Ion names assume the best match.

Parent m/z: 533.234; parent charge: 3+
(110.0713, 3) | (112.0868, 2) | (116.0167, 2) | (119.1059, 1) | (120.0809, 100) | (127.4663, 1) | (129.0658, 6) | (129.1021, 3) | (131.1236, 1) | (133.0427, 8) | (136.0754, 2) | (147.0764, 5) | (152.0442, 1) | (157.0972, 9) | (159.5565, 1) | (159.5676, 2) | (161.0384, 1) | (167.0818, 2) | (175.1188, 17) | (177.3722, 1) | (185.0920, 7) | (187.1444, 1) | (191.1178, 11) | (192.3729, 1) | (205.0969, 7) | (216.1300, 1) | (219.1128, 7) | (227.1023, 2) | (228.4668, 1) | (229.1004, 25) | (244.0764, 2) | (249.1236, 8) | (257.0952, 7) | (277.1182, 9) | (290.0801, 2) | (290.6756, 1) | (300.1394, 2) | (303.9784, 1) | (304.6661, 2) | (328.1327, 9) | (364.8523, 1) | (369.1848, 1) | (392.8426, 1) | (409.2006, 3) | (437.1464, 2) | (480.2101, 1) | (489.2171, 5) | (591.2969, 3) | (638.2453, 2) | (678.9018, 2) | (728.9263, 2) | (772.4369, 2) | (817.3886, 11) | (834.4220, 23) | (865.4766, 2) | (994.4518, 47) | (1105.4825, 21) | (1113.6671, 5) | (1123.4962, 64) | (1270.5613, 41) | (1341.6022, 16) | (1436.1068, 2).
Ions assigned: none
Possible peptides: unassigned

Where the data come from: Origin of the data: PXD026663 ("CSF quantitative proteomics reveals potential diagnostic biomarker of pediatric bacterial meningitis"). The sample was sourced from Homo sapiens. Conditions of this sample: material: cerebrospinal fluid. Digestion was done with trypsin. Data acquired on Q Exactive. Fragment peaks have been charge-reduced to 1+ wherever their charge could be determined.